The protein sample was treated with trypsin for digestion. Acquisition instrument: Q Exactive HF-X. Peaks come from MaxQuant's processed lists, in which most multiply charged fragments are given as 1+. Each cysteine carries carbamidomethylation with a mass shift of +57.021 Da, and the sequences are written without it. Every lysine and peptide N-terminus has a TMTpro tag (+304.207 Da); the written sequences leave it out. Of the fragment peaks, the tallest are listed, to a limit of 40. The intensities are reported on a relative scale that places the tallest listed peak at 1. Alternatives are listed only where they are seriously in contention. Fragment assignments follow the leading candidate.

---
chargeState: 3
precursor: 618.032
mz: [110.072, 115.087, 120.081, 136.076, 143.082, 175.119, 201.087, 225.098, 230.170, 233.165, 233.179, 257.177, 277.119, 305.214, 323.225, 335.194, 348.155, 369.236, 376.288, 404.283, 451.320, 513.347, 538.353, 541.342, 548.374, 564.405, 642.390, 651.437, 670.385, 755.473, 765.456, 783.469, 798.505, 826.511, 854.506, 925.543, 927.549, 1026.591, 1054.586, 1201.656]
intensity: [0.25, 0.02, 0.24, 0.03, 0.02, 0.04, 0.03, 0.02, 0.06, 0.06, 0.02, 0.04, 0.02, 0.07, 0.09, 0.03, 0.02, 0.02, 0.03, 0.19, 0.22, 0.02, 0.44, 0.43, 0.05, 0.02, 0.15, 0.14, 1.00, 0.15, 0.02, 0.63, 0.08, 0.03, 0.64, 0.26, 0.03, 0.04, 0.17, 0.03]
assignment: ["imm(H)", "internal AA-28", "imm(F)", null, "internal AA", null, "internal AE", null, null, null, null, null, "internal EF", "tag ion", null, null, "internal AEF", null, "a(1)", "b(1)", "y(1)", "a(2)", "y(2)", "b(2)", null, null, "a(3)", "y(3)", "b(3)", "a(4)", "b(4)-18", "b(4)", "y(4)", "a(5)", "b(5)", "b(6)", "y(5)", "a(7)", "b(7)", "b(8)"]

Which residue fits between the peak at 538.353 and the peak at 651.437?
For a gap of 113.084, the match is leucine or isoleucine (L/I), with residue mass 113.084.

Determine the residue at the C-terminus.
Lysine, written K.

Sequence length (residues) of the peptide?
The peptide has 11 residues.

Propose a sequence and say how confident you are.
VHELAAEFISK
ID confidence: 99%
Not ruled out: nothing close

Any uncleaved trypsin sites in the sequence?
None.